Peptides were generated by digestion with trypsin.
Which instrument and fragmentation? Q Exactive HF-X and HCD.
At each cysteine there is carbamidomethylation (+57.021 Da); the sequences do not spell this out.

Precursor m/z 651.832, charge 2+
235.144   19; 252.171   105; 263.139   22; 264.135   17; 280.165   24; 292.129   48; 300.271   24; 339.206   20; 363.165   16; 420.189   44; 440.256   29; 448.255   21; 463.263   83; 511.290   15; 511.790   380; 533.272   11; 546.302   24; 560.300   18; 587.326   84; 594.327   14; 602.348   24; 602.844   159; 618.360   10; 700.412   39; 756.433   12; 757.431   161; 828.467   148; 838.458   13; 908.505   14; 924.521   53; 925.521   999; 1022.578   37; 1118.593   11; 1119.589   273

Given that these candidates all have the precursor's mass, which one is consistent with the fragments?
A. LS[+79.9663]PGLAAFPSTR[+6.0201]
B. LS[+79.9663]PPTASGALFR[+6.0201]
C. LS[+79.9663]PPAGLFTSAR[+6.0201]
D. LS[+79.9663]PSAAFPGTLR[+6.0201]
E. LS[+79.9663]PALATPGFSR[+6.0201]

C - LS[+79.9663]PPAGLFTSAR[+6.0201]. The counts of b and y ions that match are 4 for A, 5 for B, 10 for C, 4 for D and 4 for E.

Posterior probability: 99%
Ions assigned: 280.17 is b3-H3PO4; 339.21 is y3; 440.26 is y4; 448.26 is b5-H3PO4; 463.26 is y9++; 511.79 is y10++; 546.30 is y11-H3PO4++; 587.33 is y5; 602.84 is prec-H3PO4++; 618.36 is b7-H3PO4; 700.41 is y6; 757.43 is y7; 828.47 is y8; 925.52 is y9; 1022.58 is y10